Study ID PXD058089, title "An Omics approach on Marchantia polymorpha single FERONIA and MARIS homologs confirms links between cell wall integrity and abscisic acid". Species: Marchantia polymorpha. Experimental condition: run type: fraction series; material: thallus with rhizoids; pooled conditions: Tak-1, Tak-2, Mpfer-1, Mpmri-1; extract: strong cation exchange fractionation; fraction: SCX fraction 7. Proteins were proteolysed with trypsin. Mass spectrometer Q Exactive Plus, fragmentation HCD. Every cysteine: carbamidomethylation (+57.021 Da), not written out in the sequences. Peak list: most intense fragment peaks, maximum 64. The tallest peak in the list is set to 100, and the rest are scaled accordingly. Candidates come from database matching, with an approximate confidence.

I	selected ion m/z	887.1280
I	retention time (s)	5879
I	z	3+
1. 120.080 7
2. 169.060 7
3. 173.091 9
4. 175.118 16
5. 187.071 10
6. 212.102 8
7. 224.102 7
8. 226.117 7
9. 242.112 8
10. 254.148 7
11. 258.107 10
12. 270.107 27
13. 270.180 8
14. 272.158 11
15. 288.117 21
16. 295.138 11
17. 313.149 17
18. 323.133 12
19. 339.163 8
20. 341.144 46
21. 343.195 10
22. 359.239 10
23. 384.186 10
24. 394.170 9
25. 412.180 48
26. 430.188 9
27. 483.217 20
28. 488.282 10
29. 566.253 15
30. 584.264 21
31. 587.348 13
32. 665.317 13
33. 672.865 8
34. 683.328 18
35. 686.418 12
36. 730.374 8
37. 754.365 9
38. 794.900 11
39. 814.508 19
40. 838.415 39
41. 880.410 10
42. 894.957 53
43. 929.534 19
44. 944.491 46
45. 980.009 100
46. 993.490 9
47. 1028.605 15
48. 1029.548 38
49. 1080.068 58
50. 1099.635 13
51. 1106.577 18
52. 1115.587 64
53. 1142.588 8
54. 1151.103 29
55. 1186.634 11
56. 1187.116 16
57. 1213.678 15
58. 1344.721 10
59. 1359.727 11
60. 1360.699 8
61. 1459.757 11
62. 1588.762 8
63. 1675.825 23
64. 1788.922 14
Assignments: 175.118 [y1 +R]; 359.239 [y3 +LA]; 488.282 [y4 +E]; 587.348 [y5 +V]; 686.418 [y6 +V]; 814.508 [y7 +K]; 929.534 [y8 +D]; 1028.605 [y9 +V]; 1099.635 [y10 +A]; 1213.678 [y11 +N]; 1344.721 [y12 +M]; 672.865 [y12^2+]; 1459.757 [y13 +D]; 730.374 [y13^2+]; 794.900 [y14^2+ +E]; 1675.825 [y15 +S]; 838.415 [y15^2+]; 1788.922 [y16 +L]; 894.957 [y16^2+]; 944.491 [y17^2+ +V]; 980.009 [y18^2+ +A]; 1029.548 [y19^2+ +V]; 1080.068 [y20^2+ +T]; 1115.587 [y21^2+ +A]; 1151.103 [y22^2+ +A]; 1186.634 [y23^2+ +A]; 187.071 [b2 +EG]; 288.117 [b3 +T]; 430.188 [b5 +AA]; 1106.577 [y21-H2O^2+]; 1142.588 [y22-NH3^2+]; 169.060 [b2-H2O]; 270.107 [b3-H2O]; 341.144 [b4-H2O]; 412.180 [b5-H2O]; 483.217 [b6-H2O]; 584.264 [b7-H2O]; 683.328 [b8-H2O]; 754.365 [b9-H2O]; 173.091 [TA internal]; 254.148 [ATV-H2O internal]; 270.180 [VAV internal]; 272.158 [ATV internal]; 343.195 [VDK internal]
Sequences that fit:
1) EGTAAATVAVLSEDMNAVDKVVELAR 99%
Mods: none
Molecular formula: C112H191N31O41S
Calculated monoisotopic mass: 2658.3534 Da
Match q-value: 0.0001